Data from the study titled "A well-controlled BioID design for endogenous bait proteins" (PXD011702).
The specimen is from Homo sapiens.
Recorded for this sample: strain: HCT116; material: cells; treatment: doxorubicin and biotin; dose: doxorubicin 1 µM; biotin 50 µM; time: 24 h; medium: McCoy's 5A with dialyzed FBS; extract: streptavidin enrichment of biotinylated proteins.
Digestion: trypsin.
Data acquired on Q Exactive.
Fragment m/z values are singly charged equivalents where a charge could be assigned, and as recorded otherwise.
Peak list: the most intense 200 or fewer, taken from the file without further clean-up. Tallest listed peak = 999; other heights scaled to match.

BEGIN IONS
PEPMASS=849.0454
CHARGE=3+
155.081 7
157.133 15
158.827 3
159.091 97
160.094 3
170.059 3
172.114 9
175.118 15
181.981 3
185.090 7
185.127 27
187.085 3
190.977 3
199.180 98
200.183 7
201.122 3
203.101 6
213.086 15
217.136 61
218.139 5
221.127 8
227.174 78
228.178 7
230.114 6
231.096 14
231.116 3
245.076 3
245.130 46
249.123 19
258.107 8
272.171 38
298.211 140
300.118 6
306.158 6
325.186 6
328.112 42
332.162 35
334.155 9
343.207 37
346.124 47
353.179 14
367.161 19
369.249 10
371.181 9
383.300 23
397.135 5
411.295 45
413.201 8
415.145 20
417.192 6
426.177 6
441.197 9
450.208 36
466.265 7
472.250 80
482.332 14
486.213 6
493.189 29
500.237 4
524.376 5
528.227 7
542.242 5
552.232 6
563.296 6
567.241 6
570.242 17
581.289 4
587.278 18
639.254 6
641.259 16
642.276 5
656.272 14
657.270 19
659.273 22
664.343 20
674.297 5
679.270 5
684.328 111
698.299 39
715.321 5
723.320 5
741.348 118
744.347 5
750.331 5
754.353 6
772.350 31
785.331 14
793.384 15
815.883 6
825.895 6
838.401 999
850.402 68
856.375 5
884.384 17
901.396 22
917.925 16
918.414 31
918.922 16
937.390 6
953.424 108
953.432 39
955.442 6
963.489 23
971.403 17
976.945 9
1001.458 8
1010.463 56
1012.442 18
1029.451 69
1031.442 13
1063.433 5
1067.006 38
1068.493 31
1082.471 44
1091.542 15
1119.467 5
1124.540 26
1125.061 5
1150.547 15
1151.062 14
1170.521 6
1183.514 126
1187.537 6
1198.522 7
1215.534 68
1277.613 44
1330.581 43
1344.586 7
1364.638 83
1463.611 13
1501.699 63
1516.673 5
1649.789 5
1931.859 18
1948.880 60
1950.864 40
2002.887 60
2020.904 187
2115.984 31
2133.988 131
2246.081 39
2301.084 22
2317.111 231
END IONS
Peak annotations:
| m/z | ion |
|---|---|
| 175.118 | y1 +R |
| 272.171 | y2 +P |
| 343.207 | y3 +A |
| 472.250 | y4 +E |
| 587.278 | y5 +D |
| 684.328 | y6 +P |
| 741.348 | y7 +G |
| 371.181 | y7²⁺ |
| 838.401 | y8 +P |
| 953.432 | y9 +D |
| 1082.471 | y10 +E |
| 1183.514 | y11 +T |
| 1330.581 | y12 +F |
| 1516.673 | y13 +W |
| 245.130 | b2 +ML |
| 332.162 | b3 +S |
| 659.273 | b6 +PDD |
| 772.350 | b7 +I |
| 901.396 | b8 +E |
| 1029.451 | b9 +Q |
| 1215.534 | b10 +W |
| 334.155 | y6-NH3²⁺ |
| 750.331 | y13-NH3²⁺ |
| 641.259 | b6-H2O |
| 1344.586 | b11-H2O |
| 217.136 | a2 |
| 1001.458 | a9 |
| 1187.537 | a10 |
| 155.081 | int PG |
| 185.090 | int SP |
| 201.122 | int LS |
| 203.101 | int TE-CO |
| 213.086 | int PD |
| 221.127 | int FT-CO |
| 230.114 | int EQ-CO |
| 231.096 | int TE |
| 245.076 | int ED |
| 249.123 | int FT |
| 258.107 | int EQ |
| 300.118 | int SPD |
| 328.112 | int PDD |
| 346.124 | int TED |
| 367.161 | int DPGP |
| 413.201 | int LSPD |
| 415.145 | int SPDD |
| 441.197 | int PDDI |
| 493.189 | int FTED |
| 567.241 | int PGPDEA |
| 570.242 | int PDDIE |
| 698.299 | int PDDIEQ |
| 159.091 | immonium W |
| 160.094 | immonium W 13C |
| 218.139 | a2 13C |
Putative IDs: {"MLSPDDIEQWFTEDPGPDEAPR": "99%"}
Chemical formula: C111H161N27O40S; Theoretical neutral mass: 2544.1115 Da; Intensity explained: 52%; Backbone bonds with an ion: 18 of 21; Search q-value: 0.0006; Organism: Homo sapiens; Observed mass: 2544.114 Da; Cleavage: one end was not made by the enzyme; Order taken from the database: M1-L2, P4-D6